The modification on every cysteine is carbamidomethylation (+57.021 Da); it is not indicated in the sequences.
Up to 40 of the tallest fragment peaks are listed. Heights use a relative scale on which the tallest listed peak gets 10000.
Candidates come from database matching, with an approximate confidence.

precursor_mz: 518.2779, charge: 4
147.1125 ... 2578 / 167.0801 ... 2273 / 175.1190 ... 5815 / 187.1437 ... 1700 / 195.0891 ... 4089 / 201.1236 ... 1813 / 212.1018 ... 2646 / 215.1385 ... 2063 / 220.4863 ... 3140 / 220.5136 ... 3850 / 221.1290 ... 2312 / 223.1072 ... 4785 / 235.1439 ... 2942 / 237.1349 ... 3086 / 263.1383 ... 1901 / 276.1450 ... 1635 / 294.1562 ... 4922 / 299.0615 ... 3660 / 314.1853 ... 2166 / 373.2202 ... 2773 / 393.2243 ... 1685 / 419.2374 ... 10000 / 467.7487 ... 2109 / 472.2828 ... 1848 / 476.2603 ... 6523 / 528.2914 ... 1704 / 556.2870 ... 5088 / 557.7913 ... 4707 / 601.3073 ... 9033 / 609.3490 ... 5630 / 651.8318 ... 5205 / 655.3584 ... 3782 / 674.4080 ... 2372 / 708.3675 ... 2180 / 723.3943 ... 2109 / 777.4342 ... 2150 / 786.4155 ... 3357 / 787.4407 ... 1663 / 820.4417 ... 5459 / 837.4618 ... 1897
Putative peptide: VYVHGVLTSYNPNPRPTR
Match probability: 99%
Alternatives: none
PTMs: none
Formula: C93H144N28O26
Mass error: +0.9 ppm
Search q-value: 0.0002
Protein's organism: Plasmodium falciparum
Observed mass: 2069.082 Da
Order not fixed by the main ion series: V1-Y2, V3-H4, P12-R15, P16-T17
Fragment ions: 175.1190: y1, 373.2202: y3, 837.4618: y7, 419.2374: y7(2+), 476.2603: y8(2+), 557.7913: y9(2+), 601.3073: y10(2+), 651.8318: y11(2+), 708.3675: y12(2+), 786.4155: y14(2+), 263.1383: b2, 556.2870: b5, 655.3584: b6, 609.3490: y5-NH3, 723.3943: y6-NH3, 820.4417: y7-NH3, 467.7487: y8-NH3(2+), 235.1439: a2, 528.2914: a5, 187.1437: int LT-CO, 195.0891: int HG, 212.1018: int NP, 215.1385: int LT, 237.1349: int VH, 294.1562: int VHG, 393.2243: int VHGV

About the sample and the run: The sample was prepared from Plasmodium falciparum 3D7. Experimental condition: genotype: episomal PfRbx1-myc expression; treatment: Myc-Trap immunoprecipitation; extract: anti-Myc immunoprecipitate eluate. Digestion protease: trypsin. Spectra were acquired by HCD fragmentation; the instrument was Q Exactive HF.